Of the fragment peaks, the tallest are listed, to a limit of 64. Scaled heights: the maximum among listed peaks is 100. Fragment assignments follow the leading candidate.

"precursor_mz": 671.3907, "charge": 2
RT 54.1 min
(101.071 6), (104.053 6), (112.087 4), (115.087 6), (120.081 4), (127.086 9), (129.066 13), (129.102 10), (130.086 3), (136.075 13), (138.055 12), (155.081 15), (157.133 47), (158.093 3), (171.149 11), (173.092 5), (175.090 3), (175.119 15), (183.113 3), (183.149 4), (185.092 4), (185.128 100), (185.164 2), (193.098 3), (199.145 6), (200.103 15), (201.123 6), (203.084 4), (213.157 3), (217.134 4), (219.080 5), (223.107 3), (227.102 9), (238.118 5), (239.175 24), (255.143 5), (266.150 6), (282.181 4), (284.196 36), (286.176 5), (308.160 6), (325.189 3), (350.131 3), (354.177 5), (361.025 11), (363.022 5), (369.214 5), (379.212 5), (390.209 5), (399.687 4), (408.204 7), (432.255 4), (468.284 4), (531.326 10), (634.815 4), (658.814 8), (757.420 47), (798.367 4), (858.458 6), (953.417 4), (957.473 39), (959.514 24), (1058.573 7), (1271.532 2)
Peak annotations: 175.119 y1, 432.255 y4, 531.326 y5, 757.420 y7, 379.212 y7++, 858.458 y8, 959.514 y9, 1058.573 y10, 185.128 b2, 284.196 b3, 158.093 y1-NH3, 157.133 a2, 171.149 internal VV-CO, 183.113 internal VT-H2O, 185.164 internal LV-CO, 199.145 internal VV, 201.123 internal VT, 213.157 internal LV, 227.102 internal PE, 112.087 immonium R-NH3
Proposed peptide: ALVVTTPEVSAVR (confidence 0.99)
Calculated mass: 1340.7664 Da
Error: +0.4 ppm
Cleavages seen: 8 of 12
Residues whose order the peaks leave open: A1-L2, P7-E8, S10-V12

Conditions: Sample species: Priestia megaterium NBRC 15308 = ATCC 14581. Sample conditions: strain: NBRC 15308 (ATCC 14581). The peptides come from proteins digested with trypsin. Spectra from Q Exactive.